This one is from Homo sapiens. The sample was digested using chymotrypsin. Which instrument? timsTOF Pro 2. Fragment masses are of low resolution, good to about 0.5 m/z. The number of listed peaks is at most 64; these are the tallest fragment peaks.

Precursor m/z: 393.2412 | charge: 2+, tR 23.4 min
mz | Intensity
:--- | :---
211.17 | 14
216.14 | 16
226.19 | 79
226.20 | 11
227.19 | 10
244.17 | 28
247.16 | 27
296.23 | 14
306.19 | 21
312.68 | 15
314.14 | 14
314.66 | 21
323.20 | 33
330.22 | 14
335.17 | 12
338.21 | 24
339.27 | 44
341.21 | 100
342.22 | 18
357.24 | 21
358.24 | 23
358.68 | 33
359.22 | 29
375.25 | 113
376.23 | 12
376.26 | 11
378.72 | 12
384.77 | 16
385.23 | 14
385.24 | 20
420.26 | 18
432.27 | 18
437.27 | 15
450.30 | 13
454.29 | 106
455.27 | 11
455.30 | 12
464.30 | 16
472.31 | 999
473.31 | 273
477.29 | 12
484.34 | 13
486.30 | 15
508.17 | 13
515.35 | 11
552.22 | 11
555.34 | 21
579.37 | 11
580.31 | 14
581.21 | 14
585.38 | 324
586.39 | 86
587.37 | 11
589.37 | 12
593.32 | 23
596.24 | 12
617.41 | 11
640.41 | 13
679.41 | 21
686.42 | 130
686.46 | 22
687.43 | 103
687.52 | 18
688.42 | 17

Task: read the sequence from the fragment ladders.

The neutral mass of the precursor (m/z 393.2412, 2+) is 784.468 Da.

From a start of water plus a proton (19.018), the y ions read from the C-terminal end:
y2 247.16: +228.14 = a gap consistent with D + L/I, or E + V, or M + P, or N + N
y3 375.25: +128.09 = K/Q
y4 472.31: +97.06 = P
y5 585.38: +113.07 = L/I
y6 686.42: +101.04 = T
The whole peptide (MH+) lies 99.06 above the last y ion, matching V

The steps fix VTLP(K/Q)[gap 228.14], where a mass stands for residues that they leave open. Any L could be I.

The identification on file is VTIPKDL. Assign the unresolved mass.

228.14 = DL (calculated 228.111)
Peptide mass: 784.469 Da (calculated).

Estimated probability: 0.98
Annotated peaks: 247.16 is y_2; 357.24 is y_3-H2O; 358.24 is y_3-NH3; 375.25 is y_3; 376.23 is y_3 isotope; 454.29 is y_4-H2O; 472.31 is y_4; 473.31 is y_4 isotope; 585.38 is y_5; 586.39 is y_5 isotope; 686.42 is y_6